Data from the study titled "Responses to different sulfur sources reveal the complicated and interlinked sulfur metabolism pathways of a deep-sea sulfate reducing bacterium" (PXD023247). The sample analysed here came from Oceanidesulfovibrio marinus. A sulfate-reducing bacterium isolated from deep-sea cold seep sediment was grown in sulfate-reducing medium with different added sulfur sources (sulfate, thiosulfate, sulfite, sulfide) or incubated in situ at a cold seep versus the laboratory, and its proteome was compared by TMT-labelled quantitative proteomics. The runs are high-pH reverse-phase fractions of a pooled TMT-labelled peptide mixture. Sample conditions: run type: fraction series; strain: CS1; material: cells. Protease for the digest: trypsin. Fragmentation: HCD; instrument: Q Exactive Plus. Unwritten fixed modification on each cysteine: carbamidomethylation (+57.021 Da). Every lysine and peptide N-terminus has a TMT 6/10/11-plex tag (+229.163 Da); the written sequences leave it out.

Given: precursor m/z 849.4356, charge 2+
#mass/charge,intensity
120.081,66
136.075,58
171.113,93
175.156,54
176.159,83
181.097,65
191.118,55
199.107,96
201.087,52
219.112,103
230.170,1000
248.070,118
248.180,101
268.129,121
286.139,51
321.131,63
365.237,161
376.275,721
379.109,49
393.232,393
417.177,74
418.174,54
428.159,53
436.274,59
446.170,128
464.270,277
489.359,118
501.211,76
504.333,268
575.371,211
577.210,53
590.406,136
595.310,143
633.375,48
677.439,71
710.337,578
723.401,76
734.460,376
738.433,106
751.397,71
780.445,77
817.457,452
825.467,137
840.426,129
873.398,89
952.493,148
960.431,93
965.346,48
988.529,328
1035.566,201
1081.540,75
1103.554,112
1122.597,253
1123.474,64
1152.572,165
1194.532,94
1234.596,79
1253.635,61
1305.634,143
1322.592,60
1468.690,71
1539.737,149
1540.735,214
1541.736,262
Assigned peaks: {"136.08": "imm(Y)", "230.17": "intact tag", "365.24": "a1", "376.28": "y1", "393.23": "b1", "436.27": "a2", "464.27": "b2", "504.33": "y2", "575.37": "y3", "595.31": "b3", "710.34": "b4", "738.43": "y4", "825.47": "y5", "840.43": "prec-H2O^2", "873.40": "b5", "960.43": "b6", "988.53": "y6", "1103.55": "y7", "1194.53": "b8", "1234.60": "y8", "1305.63": "y9", "1322.59": "b9"}
Best match: YAMDYSYAQK (almost certain, 99%)
Mods: only the fixed ones | Precursor error: +1.8 ppm | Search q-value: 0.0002 | From protein: dTDP-glucose 4,6-dehydratase (rfbB, A0ABX6NBG7) | Residues: 283-292 | Protein's organism: Oceanidesulfovibrio marinus | Precursor neutral mass: 1696.857 Da | Stretches of unproven order: none